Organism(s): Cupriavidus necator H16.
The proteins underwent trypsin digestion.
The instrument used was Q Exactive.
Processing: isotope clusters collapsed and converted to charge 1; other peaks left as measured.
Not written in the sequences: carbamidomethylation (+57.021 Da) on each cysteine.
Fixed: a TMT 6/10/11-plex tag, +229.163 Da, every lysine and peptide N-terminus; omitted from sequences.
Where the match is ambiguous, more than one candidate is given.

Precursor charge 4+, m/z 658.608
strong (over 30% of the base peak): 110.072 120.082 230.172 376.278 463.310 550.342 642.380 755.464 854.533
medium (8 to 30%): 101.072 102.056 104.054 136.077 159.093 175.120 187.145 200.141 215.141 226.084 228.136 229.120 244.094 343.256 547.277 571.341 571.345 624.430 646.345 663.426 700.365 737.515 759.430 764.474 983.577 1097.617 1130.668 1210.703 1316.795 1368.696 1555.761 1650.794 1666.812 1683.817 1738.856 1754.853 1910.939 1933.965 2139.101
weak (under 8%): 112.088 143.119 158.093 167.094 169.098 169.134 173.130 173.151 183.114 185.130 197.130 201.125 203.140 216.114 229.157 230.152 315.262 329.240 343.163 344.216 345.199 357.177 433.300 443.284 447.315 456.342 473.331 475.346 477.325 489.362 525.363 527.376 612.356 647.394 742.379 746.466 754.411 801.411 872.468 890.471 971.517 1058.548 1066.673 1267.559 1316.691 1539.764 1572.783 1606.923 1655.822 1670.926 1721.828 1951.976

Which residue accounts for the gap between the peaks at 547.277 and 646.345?
The residue mass of valine (V) is 99.068, which matches the gap of 99.068.

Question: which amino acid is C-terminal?
That is lysine (K).

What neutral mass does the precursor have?
Computed: 2630.403 Da. Method: (m/z − 1.00728) × 4.

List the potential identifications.
DMAVLM(ox)NLNHNGQAITLSSK
Match confidence: 90%
Competing matches: DMAVLMNLNH(ox)NGQAITLSSK [10%]
Same sequence; the site is what is uncertain.

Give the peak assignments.
| m/z | ion |
|---|---|
| 101.072 | Imm-Q |
| 104.054 | Imm-M |
| 110.072 | Imm-H |
| 230.172 | cleaved tag |
| 345.199 | b1 |
| 376.278 | y1 |
| 463.310 | y2 |
| 547.277 | b3 |
| 550.342 | y3 |
| 646.345 | b4 |
| 663.426 | y4 |
| 746.466 | y5-H2O |
| 759.430 | b5 |
| 764.474 | y5 |
| 1555.761 | b12 |
| 1655.822 | a13 |
| 1683.817 | b13 |
| 1754.853 | b14 |
| 1951.976 | b16-NH3 |

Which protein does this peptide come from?
ABC-type transporter, periplasmic component: NitT family (H16_A0359, Q0KER1), residues 140 to 159.